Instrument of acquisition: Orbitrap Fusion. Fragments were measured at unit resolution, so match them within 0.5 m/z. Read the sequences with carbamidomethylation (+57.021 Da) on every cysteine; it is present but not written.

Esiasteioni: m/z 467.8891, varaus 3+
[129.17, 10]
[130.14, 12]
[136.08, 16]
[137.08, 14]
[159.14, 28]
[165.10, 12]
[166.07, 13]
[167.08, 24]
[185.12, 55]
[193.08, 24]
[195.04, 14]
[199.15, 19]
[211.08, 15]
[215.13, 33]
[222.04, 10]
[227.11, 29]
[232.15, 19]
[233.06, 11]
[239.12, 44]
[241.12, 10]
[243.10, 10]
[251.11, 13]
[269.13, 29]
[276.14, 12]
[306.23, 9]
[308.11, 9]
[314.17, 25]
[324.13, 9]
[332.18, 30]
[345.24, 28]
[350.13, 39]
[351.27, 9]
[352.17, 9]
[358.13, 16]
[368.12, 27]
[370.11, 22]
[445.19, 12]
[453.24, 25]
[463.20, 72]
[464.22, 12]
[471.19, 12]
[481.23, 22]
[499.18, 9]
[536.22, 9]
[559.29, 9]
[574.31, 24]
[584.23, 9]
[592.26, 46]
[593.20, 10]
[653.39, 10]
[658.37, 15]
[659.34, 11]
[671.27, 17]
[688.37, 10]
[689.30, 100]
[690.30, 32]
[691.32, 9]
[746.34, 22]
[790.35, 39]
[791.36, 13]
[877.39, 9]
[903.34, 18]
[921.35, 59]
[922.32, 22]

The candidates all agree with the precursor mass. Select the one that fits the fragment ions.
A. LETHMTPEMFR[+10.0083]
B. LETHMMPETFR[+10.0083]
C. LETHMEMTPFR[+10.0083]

Choice A (LETHMTPEMFR[+10.0083]).

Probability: 99%
Peak identities: 167.08 [y1-H2O or y2(2+)], 185.12 [y1], 215.13 [a2], 241.12 [b4(2+)], 243.10 [b2], 314.17 [y2-H2O], 332.18 [y2], 345.24 [y5(2+)], 445.19 [y3-H2O], 463.20 [y3], 464.22 [y3+i], 481.23 [b4], 536.22 [b9(2+)], 592.26 [y4], 593.20 [y4+i], 689.30 [y5], 690.30 [y5+i], 790.35 [y6], 791.36 [y6+i], 921.35 [y7], 922.32 [y7+i]